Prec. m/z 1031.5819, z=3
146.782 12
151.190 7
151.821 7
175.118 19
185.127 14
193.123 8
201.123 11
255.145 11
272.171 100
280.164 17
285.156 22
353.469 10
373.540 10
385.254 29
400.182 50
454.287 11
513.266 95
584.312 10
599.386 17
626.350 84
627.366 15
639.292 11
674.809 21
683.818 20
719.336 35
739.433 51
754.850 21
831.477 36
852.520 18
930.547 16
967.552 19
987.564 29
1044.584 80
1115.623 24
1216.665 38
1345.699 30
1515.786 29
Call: (+57.02)-VQDLLLLDVTPLSLGLETAGGVMTTLIPR
Match confidence: more likely than not, 75%
What each peak is: 175.12 y1, 201.12 int. VT, 255.15 y2-NH3, 272.17 y2, 285.16 b2, 385.25 y3, 400.18 b3, 513.27 b4, 599.39 y5, 626.35 b5, 739.43 b6, 831.48 y7, 852.52 b7, 930.55 y8, 967.55 b8, 987.56 y9, 1044.58 y10, 1115.62 y11, 1216.67 y12, 1345.70 y13

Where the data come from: Organism of origin: Arabidopsis thaliana. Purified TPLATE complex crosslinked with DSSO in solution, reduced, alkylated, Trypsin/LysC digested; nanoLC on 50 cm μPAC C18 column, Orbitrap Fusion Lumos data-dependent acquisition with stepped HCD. The sample was digested using trypsin.